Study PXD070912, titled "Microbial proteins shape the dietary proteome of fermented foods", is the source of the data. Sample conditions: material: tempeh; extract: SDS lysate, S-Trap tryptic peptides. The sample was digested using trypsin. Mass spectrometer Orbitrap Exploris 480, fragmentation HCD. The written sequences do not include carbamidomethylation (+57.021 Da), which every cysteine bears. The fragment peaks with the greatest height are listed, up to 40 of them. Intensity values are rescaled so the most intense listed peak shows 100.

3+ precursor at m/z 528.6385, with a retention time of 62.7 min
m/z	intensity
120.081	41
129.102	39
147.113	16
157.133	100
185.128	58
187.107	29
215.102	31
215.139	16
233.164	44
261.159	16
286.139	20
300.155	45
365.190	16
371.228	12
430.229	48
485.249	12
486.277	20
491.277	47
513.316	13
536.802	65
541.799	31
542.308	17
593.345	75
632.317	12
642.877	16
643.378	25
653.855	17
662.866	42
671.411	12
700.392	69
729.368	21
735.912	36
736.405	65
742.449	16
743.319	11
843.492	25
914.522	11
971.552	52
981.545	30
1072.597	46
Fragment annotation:
m/z 157.133: a2+
m/z 593.345: y12++
m/z 700.392: y14++
m/z 536.802: y11++
m/z 185.128: b2+
m/z 971.552: y10+
m/z 430.229: y4+
m/z 1072.597: y11+
m/z 300.155: b3+
m/z 129.102: y1-H2O+
m/z 735.912: y15++
m/z 215.102: internal DV
m/z 187.107: internal DV-CO
m/z 643.378: y13++ M+1
m/z 843.492: y8+
m/z 486.277: y10++
m/z 286.139: internal ADV
m/z 215.139: internal LT
m/z 147.113: y1+
m/z 642.877: y13++
m/z 742.449: y7+
m/z 371.228: internal VLTG
m/z 671.411: y6+
m/z 914.522: y9+
Peptide call: LADVLTGATAKLPADK
Probability: 0.99
Also possible: n/a
Calculated monoisotopic mass: 1582.8930 Da
Error: +0.4 ppm
Bond coverage: 12 of 15
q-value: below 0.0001
Precursor neutral mass: 1582.894 Da
Order not shown by the fragments: K11-L12, P13-D15